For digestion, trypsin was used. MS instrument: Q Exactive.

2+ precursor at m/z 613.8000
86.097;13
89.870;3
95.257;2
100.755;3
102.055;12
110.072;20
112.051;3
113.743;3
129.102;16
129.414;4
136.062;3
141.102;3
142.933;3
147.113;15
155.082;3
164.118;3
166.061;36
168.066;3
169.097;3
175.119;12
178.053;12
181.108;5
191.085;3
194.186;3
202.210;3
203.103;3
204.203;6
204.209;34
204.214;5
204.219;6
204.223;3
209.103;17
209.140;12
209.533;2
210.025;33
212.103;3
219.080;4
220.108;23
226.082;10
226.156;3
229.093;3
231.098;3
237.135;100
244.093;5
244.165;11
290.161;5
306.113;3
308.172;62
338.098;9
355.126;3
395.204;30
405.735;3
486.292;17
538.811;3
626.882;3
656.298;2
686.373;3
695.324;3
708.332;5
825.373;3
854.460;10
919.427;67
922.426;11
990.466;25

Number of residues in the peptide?
11 residues long.

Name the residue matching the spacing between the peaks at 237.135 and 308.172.
The residue mass of alanine (A) is 71.037, which matches the gap of 71.037.

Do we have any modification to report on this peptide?
None.

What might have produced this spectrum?
VHAPNPTDGYR (high, 98%)

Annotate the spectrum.
H immonium 110.072 | int AP-CO 141.102 | int AP 169.097 | y1 175.119 | int HA-CO 181.108 | int HA 209.103 | a2 209.140 | int PN 212.103 | b2 237.135 | b3-H2O 290.161 | b3 308.172 | y3 395.204 | y6 708.332 | y8 919.427 | y9 990.466

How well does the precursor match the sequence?
The theoretical value, m/z 613.7993, yields a relative error of +1.2 ppm.

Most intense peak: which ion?
m/z 237.135, ion b2, the first 2 residues (VH), charge 1+.